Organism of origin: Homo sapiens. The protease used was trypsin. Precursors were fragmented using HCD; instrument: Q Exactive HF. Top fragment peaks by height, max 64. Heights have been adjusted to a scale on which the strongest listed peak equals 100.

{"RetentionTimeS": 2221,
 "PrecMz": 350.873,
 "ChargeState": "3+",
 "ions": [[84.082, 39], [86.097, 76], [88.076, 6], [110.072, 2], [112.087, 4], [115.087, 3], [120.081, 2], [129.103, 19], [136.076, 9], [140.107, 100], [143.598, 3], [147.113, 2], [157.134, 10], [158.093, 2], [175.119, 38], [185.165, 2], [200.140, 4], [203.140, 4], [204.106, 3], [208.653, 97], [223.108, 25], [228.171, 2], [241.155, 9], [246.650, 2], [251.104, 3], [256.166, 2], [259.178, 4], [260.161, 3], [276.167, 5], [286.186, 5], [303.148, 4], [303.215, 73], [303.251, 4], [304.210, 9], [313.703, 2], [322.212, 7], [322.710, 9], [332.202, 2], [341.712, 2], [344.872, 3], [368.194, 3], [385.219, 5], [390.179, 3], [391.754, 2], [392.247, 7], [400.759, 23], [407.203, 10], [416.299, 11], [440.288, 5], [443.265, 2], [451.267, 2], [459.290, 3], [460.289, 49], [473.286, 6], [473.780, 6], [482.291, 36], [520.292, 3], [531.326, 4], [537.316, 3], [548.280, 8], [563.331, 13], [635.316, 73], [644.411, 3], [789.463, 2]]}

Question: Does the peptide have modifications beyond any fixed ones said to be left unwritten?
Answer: None.

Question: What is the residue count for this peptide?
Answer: Residue count: 8.

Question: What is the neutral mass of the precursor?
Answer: 1049.597 Da, from (m/z − 1.00728) × 3.

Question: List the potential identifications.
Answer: SYRLDIKR
Assignment confidence: 0.99

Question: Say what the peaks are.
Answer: 208.653 (y3++) | 86.097 (imm(L/I)) | 635.316 (b5) | 303.215 (y2) | 84.082 (imm(K-NH3)) | 175.119 (y1) | 482.291 (y7++) | 223.108 (a2) | 400.759 (y6++) | 416.299 (y3) | 407.203 (b3) | 136.076 (imm(Y)) | 322.710 (y5++) | 548.280 (int YRLD) | 392.247 (y6-NH3++) | 473.780 (y7-NH3++) | 473.286 (y7-H2O++) | 385.219 (int RLD) | 286.186 (y2-NH3) | 531.326 (y4) | 200.140 (y3-NH3++) | 112.087 (imm(R-NH3)) | 251.104 (b2) | 644.411 (y5) | 204.106 (b3++) | 520.292 (b4) | 143.598 (y2-NH3++) | 344.872 (parent-H2O+++) | 390.179 (b3-NH3) | 391.754 (y6-H2O++) | 158.093 (y1-NH3) | 313.703 (y5-H2O++)